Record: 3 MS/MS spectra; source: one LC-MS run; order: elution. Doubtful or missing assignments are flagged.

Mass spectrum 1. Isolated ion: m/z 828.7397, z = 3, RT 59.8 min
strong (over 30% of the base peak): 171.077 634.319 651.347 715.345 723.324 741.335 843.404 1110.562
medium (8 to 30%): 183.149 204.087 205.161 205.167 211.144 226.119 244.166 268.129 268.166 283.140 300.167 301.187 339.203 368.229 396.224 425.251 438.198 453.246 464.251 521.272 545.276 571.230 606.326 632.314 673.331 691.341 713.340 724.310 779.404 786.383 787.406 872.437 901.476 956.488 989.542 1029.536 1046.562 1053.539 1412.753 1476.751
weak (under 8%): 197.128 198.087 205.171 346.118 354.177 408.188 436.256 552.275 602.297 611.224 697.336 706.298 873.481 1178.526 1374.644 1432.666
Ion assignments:
y2	244.17
y3	301.19
y5	545.28
y6	602.30
y7	715.35
y8	786.38
y9	843.40
y10	956.49
y11	1053.54
y12	1110.56
y16	1476.75
y17^2	787.41
y19^2	872.44
b4	346.12
b6	571.23
b8	741.34
b13	1178.53
b15	1374.64
y7-64	651.35
y9-64	779.40
y11-64	989.54
y12-64	1046.56
y16-64	1412.75
b7-17	611.22
b8-18	723.32
b8-17	724.31
a8	713.34
internal AGP	226.12
internal P[+15.9949]GP	268.13
internal GPL	268.17
internal GPQ	283.14
internal PLGA	339.20
internal AGPQ	354.18
internal PQGI	396.22
internal P[+15.9949]GPP[+15.9949]G	438.20
internal PP[+15.9949]GPV	464.25
internal PP[+15.9949]GPVG	521.27
What it could be:
#1 GC[+57.0215]AGPQGIP[+15.9949]GPP[+15.9949]GPVGPLGAP[+15.9949]GPM[+15.9949]GPK (65%)
#2 GC[+57.0215]AGPQGIP[+15.9949]GPP[+15.9949]GPVGPLGAP[+15.9949]GP[+15.9949]MGPK (5%)

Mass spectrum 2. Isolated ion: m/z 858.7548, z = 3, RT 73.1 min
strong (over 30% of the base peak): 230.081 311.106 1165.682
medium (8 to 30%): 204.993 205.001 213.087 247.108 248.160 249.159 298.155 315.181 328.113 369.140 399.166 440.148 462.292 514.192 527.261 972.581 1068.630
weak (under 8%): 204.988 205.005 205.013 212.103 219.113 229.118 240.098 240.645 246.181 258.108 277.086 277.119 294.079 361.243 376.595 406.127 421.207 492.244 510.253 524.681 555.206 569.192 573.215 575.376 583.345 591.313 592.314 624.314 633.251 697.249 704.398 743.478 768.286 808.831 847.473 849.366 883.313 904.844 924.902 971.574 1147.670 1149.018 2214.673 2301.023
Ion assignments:
y2	248.16
y3	361.24
y4	462.29
y5	575.38
y9	971.57
y10	1068.63
y11	1165.68
y11^2	583.35
b2	311.11
b3	440.15
b4	569.19
b5	697.25
b6	768.29
b7	883.31
y11-18	1147.67
b2-64	247.11
b5-64	633.25
internal DPN[+0.9840]	328.11
internal PN[+0.9840]W	399.17
internal M[+15.9949]EE	406.13
internal PPPE	421.21
internal PPPEA	492.24
internal DPN[+0.9840]W	514.19
internal PN[+0.9840]WK	527.26
internal PPPEAV	591.31
internal PN[+0.9840]WKP	624.31
What it could be:
#1 YM[+15.9949]EEQADPN[+0.9840]WKPPPEAVITLTK (85%)
#2 YM[+15.9949]EEQADPNWKPPPEAVITLTK isolated at M+1 (5%)
Chemical formula: C116H176N26O38S
Precursor error: +2.6 ppm
Cleavages seen: 13 of 21

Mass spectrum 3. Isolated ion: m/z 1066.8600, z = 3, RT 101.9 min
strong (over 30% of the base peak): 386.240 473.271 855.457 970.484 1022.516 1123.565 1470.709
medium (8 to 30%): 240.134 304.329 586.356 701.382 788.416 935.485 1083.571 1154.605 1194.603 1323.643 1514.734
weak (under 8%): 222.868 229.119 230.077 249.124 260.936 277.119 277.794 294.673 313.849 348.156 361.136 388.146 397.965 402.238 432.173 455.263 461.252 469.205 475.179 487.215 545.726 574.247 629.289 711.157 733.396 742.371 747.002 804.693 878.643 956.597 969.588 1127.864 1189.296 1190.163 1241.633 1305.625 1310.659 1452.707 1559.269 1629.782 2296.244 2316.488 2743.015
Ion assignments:
y4	386.24
y5	473.27
y6	586.36
y7	701.38
y8	788.42
y9	935.49
y10	1022.52
y11	1123.57
y12	1194.60
y13	1323.64
y14	1470.71
b5	629.29
b6	742.37
y5-18	455.26
y13-18	1305.63
y14-18	1452.71
internal DI	229.12
internal ND	230.08
internal PAA	240.13
internal FE-28	249.12
internal FE	277.12
internal FEA	348.16
internal SSAD	361.14
internal SADN	388.15
What it could be:
#1 VDREQ[+0.9840]LNDIASSADNVFEATSFSDLSPAAK (60%)
#2 VDREQLNDIASSADNVFEATSFSDLSPAAK isolated at M+1 (25%)

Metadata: The peptides result from digestion with trypsin. Which instrument? Q Exactive.